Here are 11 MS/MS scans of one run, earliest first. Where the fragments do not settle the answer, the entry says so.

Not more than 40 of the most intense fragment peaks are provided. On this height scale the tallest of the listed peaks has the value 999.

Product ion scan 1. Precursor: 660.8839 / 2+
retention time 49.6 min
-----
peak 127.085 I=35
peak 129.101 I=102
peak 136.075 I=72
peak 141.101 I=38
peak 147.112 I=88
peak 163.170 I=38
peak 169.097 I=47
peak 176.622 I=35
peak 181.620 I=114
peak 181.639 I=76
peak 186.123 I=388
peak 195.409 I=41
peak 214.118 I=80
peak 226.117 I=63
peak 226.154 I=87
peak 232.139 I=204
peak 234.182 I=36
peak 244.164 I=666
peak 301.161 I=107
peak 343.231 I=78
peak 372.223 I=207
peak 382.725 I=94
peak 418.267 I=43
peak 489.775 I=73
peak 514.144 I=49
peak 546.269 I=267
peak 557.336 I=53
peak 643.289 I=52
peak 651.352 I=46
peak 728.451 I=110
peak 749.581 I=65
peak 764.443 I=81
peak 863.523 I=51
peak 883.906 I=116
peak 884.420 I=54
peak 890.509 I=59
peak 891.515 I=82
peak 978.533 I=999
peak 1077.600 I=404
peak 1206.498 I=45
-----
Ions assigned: 129.101 (y1-H2O+), 147.112 (y1+), 226.154 (y2-H2O+), 244.164 (y2+), 301.161 (b3+), 343.231 (y3+), 382.725 (b8++), 489.775 (b10++), 557.336 (y5+), 651.352 (b7+), 764.443 (b8+), 863.523 (b9+), 978.533 (b10+), 1077.600 (b11+)
Ranked matches: {"SGRPGPVLVDVPK": 0.99}
Modified residues: none | Monoisotopic mass: 1319.7561 Da | Matched intensity: 55%

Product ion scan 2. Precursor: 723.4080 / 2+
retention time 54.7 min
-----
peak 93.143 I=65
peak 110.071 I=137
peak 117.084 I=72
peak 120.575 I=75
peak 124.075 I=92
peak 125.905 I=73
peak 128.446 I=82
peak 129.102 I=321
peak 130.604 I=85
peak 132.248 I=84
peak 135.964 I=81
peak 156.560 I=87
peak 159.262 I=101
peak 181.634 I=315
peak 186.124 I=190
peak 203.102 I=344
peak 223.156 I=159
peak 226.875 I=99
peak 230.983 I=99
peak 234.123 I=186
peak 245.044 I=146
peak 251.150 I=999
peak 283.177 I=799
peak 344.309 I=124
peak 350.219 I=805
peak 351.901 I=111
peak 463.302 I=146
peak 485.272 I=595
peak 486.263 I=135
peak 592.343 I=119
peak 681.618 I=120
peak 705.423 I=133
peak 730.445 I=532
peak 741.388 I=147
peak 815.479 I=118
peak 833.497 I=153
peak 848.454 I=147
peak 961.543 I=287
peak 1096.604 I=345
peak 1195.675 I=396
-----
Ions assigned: 110.071 (Imm-H), 186.124 (internal-GK), 203.102 (y2+), 223.156 (a2+), 251.150 (b2+), 283.177 (internal-PGK), 350.219 (b3+), 463.302 (b4+), 485.272 (y5+), 592.343 (b5+), 705.423 (b6+), 741.388 (y8+), 815.479 (b8-H2O+), 833.497 (b8+), 961.543 (b9+), 1096.604 (y11+), 1195.675 (y12+)
Ranked matches: {"LHVIELGAQPGKPS": 0.99}
Modified residues: none | Monoisotopic mass: 1444.8038 Da | Matched intensity: 65%

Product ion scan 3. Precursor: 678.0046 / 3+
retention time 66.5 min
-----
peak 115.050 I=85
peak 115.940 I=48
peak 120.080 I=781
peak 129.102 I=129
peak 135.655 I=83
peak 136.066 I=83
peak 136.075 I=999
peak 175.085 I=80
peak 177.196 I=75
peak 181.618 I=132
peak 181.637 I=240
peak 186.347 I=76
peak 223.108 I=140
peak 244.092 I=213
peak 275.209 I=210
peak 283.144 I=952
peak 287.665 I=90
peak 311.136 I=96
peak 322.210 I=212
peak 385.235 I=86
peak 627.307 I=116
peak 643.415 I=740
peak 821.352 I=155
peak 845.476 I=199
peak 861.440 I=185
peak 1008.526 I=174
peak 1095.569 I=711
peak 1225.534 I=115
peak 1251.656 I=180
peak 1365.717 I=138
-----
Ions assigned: 115.050 (internal-GG), 120.080 (Imm-F), 129.102 (y1-H2O+), 136.075 (Imm-Y), 244.092 (internal-GGE), 275.209 (y2+), 283.144 (a2+), 311.136 (b2+), 322.210 (y6++), 643.415 (y6+), 821.352 (b8-NH3+), 845.476 (y8+), 861.440 (y17++), 1008.526 (y9+), 1095.569 (y10+), 1251.656 (y12+), 1365.717 (y13+)
Ranked matches: {"FYGGELNGVSYSDPATVKK": 0.90}
Modified residues: none | Monoisotopic mass: 2030.9949 Da | Matched intensity: 82%

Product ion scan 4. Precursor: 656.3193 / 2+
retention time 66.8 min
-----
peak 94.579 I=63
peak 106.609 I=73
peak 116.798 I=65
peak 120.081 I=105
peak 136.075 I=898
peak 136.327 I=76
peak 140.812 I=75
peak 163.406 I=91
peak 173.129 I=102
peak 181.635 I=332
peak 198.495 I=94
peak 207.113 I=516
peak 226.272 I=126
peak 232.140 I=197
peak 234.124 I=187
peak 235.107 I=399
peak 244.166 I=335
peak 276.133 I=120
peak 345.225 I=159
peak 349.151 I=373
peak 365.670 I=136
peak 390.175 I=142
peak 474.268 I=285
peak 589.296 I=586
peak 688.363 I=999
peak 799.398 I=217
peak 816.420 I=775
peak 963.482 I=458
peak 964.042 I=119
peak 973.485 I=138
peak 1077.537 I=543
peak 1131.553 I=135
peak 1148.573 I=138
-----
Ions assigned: 120.081 (Imm-F), 136.075 (Imm-Y), 207.113 (a2+), 232.140 (y2+), 235.107 (b2+), 276.133 (internal-FQ), 345.225 (y3+), 349.151 (b3+), 390.175 (internal-NFQ), 474.268 (y4+), 589.296 (y5+), 688.363 (y6+), 799.398 (y7-NH3+), 816.420 (y7+), 963.482 (y8+), 1077.537 (y9+), 1131.553 (y10-NH3+), 1148.573 (y10+)
Ranked matches: {"YANFQVDEIGR": 0.99}
Modified residues: none | Monoisotopic mass: 1310.6255 Da | Matched intensity: 78%

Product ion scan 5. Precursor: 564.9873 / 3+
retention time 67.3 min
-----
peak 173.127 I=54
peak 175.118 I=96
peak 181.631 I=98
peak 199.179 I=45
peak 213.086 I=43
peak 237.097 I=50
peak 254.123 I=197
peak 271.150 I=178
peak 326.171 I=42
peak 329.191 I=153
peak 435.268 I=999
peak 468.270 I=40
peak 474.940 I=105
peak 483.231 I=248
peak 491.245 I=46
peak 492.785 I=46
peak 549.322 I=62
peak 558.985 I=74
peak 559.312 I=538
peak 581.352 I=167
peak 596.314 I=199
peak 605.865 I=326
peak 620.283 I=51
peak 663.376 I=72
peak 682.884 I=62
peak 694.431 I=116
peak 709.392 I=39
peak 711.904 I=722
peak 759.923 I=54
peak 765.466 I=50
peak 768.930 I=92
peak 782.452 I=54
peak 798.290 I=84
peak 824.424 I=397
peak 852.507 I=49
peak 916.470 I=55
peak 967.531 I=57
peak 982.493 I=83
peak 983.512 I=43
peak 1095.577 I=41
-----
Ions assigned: 175.118 (y1+), 213.086 (internal-PD), 254.123 (b2-NH3+), 271.150 (b2+), 326.171 (internal-PDI), 329.191 (y3+), 435.268 (y8++), 468.270 (y4-NH3+), 474.940 (y13+++), 483.231 (b4+), 492.785 (y9++), 549.322 (y10++), 558.985 (parent-H2O+++), 559.312 (parent-NH3+++), 581.352 (y5-NH3+), 596.314 (b5+), 605.865 (y11++), 663.376 (y12++), 682.884 (b12++), 694.431 (y6-NH3+), 709.392 (b6+), 711.904 (y13++), 759.923 (b14++), 765.466 (y7-NH3+), 824.424 (b7+), 852.507 (y8-NH3+), 967.531 (y9-NH3+), 982.493 (b9+), 1095.577 (b10+)
Ranked matches: {"NRPDIIDSALLRPGR": 0.99}
Modified residues: none | Monoisotopic mass: 1691.9431 Da | Matched intensity: 89%

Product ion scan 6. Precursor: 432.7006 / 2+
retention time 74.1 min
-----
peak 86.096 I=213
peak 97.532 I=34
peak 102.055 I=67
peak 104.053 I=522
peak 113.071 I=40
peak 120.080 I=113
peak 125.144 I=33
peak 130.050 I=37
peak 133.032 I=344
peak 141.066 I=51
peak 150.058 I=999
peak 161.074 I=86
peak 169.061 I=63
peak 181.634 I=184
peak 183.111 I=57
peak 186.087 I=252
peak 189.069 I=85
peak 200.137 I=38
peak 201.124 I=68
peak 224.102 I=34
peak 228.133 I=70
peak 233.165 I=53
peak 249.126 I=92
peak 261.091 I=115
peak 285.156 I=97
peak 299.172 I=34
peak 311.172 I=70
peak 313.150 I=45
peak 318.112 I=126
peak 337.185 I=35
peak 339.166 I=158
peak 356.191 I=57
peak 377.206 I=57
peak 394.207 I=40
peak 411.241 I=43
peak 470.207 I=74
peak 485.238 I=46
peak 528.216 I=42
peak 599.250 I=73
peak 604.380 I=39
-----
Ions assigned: 86.096 (Imm-L/I), 102.055 (Imm-E), 104.053 (Imm-M), 150.058 (y1+), 161.074 (internal-GM-CO), 169.061 (b2-NH3+), 186.087 (b2+), 189.069 (internal-GM), 200.137 (internal-NL-CO), 228.133 (internal-NL), 249.126 (y2+), 261.091 (internal-ME), 285.156 (internal-NLG), 299.172 (b3+), 318.112 (internal-GME), 339.166 (b4-NH3+), 356.191 (b4+), 470.207 (b5-NH3+), 599.250 (b6-NH3+)
Ranked matches: {"ANLGMEVM": 0.98}
Modified residues: none | Monoisotopic mass: 863.3881 Da | Matched intensity: 69%

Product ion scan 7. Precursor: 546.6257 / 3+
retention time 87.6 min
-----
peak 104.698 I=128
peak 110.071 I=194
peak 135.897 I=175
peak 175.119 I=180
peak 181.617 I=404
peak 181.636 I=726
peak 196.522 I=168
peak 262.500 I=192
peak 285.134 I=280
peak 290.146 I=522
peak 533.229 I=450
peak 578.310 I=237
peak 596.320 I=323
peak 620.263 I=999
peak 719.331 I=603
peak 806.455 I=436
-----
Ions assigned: 110.071 (Imm-H), 175.119 (y1+), 285.134 (b2+), 290.146 (y2+), 533.229 (y5+), 578.310 (b5-H2O+), 596.320 (b5+), 620.263 (y6+), 719.331 (y7+), 806.455 (b7+)
Ranked matches: {"FHPTLPLIVSGADDR": 0.99}
Modified residues: none | Monoisotopic mass: 1636.8573 Da | Matched intensity: 70%

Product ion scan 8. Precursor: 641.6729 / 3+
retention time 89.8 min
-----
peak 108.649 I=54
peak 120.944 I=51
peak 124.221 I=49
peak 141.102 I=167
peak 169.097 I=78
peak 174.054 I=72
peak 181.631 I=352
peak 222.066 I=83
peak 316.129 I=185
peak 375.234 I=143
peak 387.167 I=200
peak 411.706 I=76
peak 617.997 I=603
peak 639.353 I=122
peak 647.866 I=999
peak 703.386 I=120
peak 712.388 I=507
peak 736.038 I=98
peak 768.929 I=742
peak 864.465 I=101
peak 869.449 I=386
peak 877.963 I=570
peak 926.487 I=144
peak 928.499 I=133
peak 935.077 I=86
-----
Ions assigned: 141.102 (a2+), 169.097 (b2+), 316.129 (internal-PW[Dioxidation]), 375.234 (y3+), 387.167 (b3+), 617.997 (y16+++), 639.353 (y12-NH3++), 647.866 (y12++), 703.386 (y13-H2O++), 712.388 (y13++), 768.929 (y14++), 869.449 (y15-NH3++), 877.963 (y15++), 926.487 (y16++)
Ranked matches: {"APW[Dioxidation]LEPLRGPNGLDLSR": 0.40}

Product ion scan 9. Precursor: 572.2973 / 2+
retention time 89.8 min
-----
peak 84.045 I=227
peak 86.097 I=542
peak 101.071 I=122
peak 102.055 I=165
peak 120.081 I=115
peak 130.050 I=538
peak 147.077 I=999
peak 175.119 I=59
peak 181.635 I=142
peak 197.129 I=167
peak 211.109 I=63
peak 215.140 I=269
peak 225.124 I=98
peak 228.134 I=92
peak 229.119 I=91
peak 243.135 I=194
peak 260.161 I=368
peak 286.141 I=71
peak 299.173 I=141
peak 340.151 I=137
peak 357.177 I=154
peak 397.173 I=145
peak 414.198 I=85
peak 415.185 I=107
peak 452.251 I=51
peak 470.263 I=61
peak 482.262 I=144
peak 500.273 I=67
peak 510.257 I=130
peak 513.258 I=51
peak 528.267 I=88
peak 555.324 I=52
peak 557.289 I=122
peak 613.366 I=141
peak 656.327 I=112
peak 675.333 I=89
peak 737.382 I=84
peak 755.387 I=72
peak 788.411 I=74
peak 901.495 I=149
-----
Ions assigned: 84.045 (Imm-E-H2O), 86.097 (Imm-L/I), 101.071 (Imm-Q), 102.055 (a1+), 130.050 (y1-NH3+), 147.077 (y1+), 215.140 (a2+), 225.124 (b2-H2O+), 228.134 (internal-QV), 229.119 (internal-LD), 243.135 (b2+), 260.161 (y2+), 286.141 (internal-LDG), 299.173 (internal-GIQ), 340.151 (b3-H2O+), 357.177 (internal-QVE), 397.173 (b4-H2O+), 414.198 (internal-DGIQ), 415.185 (b4+), 470.263 (y4-H2O+), 500.273 (a5+), 510.257 (b5-H2O+), 528.267 (b5+), 656.327 (b6+), 737.382 (b7-H2O+)
Ranked matches: {"ELDGIQVELQ": 0.99}
Modified residues: none | Monoisotopic mass: 1142.5819 Da | Matched intensity: 77%

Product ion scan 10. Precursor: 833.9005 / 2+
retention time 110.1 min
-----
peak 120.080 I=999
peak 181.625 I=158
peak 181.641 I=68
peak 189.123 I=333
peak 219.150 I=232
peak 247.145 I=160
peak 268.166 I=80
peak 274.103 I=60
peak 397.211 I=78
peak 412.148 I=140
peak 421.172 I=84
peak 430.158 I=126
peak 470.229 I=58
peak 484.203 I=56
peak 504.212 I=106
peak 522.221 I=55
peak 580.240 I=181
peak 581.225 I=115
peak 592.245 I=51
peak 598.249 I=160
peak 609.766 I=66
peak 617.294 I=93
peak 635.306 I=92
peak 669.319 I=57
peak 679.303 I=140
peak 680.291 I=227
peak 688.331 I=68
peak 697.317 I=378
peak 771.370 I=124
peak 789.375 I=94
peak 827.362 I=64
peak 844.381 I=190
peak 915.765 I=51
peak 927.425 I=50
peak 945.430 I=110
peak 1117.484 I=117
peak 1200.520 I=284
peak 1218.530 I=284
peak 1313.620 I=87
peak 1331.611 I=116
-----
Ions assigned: 120.080 (Imm-F), 189.123 (y2+), 219.150 (internal-VF-CO), 247.145 (internal-VF), 268.166 (internal-PAV), 274.103 (internal-TGD), 412.148 (b4-H2O+), 421.172 (internal-FTGD), 430.158 (b4+), 580.240 (b6-H2O+), 581.225 (b6-NH3+), 598.249 (b6+), 669.319 (a7+), 679.303 (b7-H2O+), 680.291 (b7-NH3+), 697.317 (b7+), 827.362 (b8-NH3+), 844.381 (b8+), 927.425 (b9-H2O+), 945.430 (b9+), 1117.484 (b11+), 1200.520 (b12-H2O+), 1218.530 (b12+), 1313.620 (b13-H2O+), 1331.611 (b13+)
Ranked matches: {"EGENPAVFTGDTLFVA": 0.99}
Modified residues: none | Monoisotopic mass: 1665.7886 Da | Matched intensity: 80%

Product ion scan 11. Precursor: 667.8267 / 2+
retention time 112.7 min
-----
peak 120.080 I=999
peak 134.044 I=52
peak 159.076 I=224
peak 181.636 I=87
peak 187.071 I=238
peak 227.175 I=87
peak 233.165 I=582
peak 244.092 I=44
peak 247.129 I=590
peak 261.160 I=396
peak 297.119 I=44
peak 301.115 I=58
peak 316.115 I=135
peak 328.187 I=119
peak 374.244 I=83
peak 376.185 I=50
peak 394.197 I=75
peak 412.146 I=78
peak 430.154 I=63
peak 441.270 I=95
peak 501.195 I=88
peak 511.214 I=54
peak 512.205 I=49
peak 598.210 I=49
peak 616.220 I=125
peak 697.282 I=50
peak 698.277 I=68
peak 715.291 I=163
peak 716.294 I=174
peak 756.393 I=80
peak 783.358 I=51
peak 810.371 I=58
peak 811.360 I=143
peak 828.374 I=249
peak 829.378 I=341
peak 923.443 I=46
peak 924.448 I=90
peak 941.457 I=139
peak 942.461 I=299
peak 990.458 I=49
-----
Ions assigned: 120.080 (Imm-F), 134.044 (y1+), 159.076 (a2+), 187.071 (b2+), 227.175 (internal-LL), 233.165 (internal-LF-CO), 244.092 (internal-QD), 247.129 (y2+), 261.160 (internal-LF), 301.115 (internal-GQD), 316.115 (b3+), 328.187 (internal-DVL), 374.244 (internal-LLF), 376.185 (y3-H2O+), 394.197 (y3+), 430.154 (internal-EGQD), 441.270 (internal-DVLL), 501.195 (b5+), 598.210 (b6-H2O+), 616.220 (b6+), 697.282 (b7-H2O+), 715.291 (b7+), 828.374 (b8+), 923.443 (b9-H2O+), 941.457 (b9+)
Ranked matches: {"DAEGQDVLLFID": 0.99}
Modified residues: none | Monoisotopic mass: 1333.6402 Da | Matched intensity: 74%

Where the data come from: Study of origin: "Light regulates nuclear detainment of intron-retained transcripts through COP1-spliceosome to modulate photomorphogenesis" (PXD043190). The sample comes from Arabidopsis thaliana. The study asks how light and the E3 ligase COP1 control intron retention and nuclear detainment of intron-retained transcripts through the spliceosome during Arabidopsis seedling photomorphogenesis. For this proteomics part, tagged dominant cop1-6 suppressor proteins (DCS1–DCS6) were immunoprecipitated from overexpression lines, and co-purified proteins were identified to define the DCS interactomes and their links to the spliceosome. The peptides result from digestion with trypsin. Run on Orbitrap Fusion, fragmented with HCD.